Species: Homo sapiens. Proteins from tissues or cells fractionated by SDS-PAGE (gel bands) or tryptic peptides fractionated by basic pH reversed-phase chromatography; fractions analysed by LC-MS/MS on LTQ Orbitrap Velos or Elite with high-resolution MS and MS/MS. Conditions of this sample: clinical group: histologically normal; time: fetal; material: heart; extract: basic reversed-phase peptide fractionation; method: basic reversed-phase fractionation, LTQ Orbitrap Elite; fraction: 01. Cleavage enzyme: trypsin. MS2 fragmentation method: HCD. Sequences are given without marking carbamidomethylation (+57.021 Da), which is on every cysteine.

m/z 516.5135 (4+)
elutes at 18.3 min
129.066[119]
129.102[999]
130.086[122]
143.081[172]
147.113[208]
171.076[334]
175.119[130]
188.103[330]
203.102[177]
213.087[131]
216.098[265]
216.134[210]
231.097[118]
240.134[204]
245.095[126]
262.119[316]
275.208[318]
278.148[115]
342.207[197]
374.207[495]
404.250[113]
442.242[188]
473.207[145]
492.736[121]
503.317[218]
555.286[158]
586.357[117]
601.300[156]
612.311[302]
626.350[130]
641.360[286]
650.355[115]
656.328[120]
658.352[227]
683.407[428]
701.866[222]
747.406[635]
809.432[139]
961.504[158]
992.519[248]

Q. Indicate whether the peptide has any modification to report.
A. Yes, this peptide has oxidation on M14.

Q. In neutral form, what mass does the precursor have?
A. From (m/z − 1.00728) × 4 we get 2062.025 Da.

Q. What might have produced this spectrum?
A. NTETSKSPEKDVPM(+15.99)VEKK
Confidence: almost certain, 99%

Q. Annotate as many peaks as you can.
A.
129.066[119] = ?
129.102[999] = y(1)-H2O
130.086[122] = y(1)-NH3
143.081[172] = ?
147.113[208] = y(1)
171.076[334] = ?
175.119[130] = ?
188.103[330] = a(2)
203.102[177] = ?
213.087[131] = ?
216.098[265] = b(2)
216.134[210] = ?
231.097[118] = ?
240.134[204] = ?
245.095[126] = ?
262.119[316] = ?
275.208[318] = y(2)
278.148[115] = ?
342.207[197] = y(6)-CH4SO(2+)
374.207[495] = y(6)(2+)
404.250[113] = y(3)
442.242[188] = ?
473.207[145] = int PM(+15.99)VE
492.736[121] = ?
503.317[218] = y(4)
555.286[158] = ?
586.357[117] = y(5)-CH4SO
601.300[156] = int PM(+15.99)VEK
612.311[302] = ?
626.350[130] = y(11)-CH4SO(2+)
641.360[286] = ?
650.355[115] = y(5)
656.328[120] = ?
658.352[227] = y(11)(2+)
683.407[428] = y(6)-CH4SO
701.866[222] = y(12)(2+)
747.406[635] = y(6)
809.432[139] = y(14)(2+)
961.504[158] = y(8)
992.519[248] = ?